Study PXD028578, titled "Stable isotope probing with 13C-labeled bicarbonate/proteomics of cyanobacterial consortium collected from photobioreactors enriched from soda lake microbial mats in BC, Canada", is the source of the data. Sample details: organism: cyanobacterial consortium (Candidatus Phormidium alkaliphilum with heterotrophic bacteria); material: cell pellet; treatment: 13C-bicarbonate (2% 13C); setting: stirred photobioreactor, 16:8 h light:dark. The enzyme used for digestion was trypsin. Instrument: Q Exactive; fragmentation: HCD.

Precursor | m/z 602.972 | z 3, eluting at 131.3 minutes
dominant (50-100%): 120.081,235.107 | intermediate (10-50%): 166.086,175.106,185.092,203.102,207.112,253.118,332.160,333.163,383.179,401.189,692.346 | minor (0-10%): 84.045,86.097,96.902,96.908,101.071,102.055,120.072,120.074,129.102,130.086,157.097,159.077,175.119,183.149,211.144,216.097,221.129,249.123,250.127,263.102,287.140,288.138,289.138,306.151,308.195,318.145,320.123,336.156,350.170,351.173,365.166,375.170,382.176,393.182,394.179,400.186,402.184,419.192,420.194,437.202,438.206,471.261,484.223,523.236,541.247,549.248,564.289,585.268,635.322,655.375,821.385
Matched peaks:
mz,ion
175.119,y1 +R
564.289,y4 +NFQ
635.322,y5 +A
692.346,y6 +G
821.385,y7 +E
211.144,b2 +LP
308.195,b3 +P
655.375,b6 +LYA
183.149,a2
318.145,internal YAT-18
336.156,internal YAT
437.202,internal YATT
471.261,internal PPLY
84.045,immonium E-18
86.097,immonium L/I
101.071,immonium Q
102.055,immonium E
120.081,immonium F
Best hit: LPPLYATTEEGANFQR, 99%
Modifications: none | Molecular formula: C81H123N21O26 | Calculated monoisotopic mass: 1805.8948 Da | Share of listed intensity explained: 30% | Cleavages seen: 8 of 15 | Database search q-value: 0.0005 | Neutral mass: 1805.894 Da | Residues whose order the peaks leave open: L1-P2, L4-A6, T7-E9, N13-Q15